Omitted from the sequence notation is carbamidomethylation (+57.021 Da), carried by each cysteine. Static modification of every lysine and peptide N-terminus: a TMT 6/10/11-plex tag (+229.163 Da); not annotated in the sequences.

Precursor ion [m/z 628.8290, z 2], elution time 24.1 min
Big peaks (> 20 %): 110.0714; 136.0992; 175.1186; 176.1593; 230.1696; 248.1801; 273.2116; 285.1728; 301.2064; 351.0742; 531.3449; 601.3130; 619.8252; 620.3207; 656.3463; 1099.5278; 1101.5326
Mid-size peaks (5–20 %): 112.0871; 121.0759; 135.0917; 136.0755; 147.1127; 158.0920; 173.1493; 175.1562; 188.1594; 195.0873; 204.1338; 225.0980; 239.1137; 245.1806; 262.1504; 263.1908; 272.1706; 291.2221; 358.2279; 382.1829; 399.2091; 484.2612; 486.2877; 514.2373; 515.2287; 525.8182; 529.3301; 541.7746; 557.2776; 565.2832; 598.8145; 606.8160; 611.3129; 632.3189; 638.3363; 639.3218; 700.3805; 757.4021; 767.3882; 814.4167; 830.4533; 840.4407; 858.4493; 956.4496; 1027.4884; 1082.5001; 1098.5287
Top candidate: AGQDVGTHSR [firm, 99%]
Mods: only the fixed ones
Chemical formula: C48[13C]4H86N17[15N]O18
Calculated monoisotopic mass: 1255.6472 Da
Matched intensity: 55%
Backbone bonds with an ion: 9 of 9
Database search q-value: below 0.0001
Protein's organism: Mus musculus
Peak identities: 110.0714 -> immonium H, 112.0871 -> immonium R-NH3, 158.0920 -> y1-NH3, 175.1186 -> y1, 225.0980 -> internal-HS, 230.1696 -> cleaved tag, 239.1137 -> internal-TH, 262.1504 -> y2, 273.2116 -> a1, 301.2064 -> b1, 358.2279 -> b2, 382.1829 -> y3-NH3, 399.2091 -> y3, 486.2877 -> b3, 541.7746 -> b9(2+), 557.2776 -> y5, 601.3130 -> b4, 619.8252 -> prec-H2O(2+), 620.3207 -> prec-NH3(2+), 638.3363 -> y6-H2O, 639.3218 -> y6-NH3, 656.3463 -> y6, 700.3805 -> b5, 757.4021 -> b6, 830.4533 -> a7, 840.4407 -> b7-H2O, 858.4493 -> b7, 956.4496 -> y9

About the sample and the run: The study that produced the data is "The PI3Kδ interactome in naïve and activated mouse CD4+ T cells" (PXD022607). This sample is of Mus musculus origin. The enzyme used for digestion was trypsin. Instrument: Q Exactive Plus; fragmentation: HCD.